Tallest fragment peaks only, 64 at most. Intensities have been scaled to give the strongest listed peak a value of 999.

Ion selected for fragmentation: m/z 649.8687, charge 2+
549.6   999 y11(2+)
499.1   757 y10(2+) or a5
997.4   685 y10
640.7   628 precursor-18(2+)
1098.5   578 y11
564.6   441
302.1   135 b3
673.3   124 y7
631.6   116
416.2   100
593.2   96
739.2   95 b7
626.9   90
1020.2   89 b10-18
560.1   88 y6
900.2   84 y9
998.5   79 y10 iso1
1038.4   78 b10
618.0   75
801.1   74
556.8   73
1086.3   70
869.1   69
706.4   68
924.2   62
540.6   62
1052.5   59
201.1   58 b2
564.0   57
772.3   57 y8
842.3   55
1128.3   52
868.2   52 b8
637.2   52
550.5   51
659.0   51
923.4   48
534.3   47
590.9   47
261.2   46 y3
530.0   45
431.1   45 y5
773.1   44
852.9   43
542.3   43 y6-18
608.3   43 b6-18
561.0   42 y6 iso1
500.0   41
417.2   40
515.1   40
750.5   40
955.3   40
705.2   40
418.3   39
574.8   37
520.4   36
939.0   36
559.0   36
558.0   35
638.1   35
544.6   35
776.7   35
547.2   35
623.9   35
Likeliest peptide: TVTPQVLEAVGGK - secure
Modified residues: none | Chemical formula: C57H99N15O19 | Precursor error: -1.0 ppm | Intensity explained: 64% | Backbone bonds with an ion: 8 of 12 | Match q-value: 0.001 | Neutral mass: 1297.723 Da | Cleavage: one end was not made by the enzyme | Residues the ladder does not order: T1-V2, A9-V10, G11-K13

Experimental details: The protease used was trypsin. These are CID spectra acquired on Orbitrap Fusion Lumos. Low-resolution MS/MS; allow 0.5 m/z on fragment masses.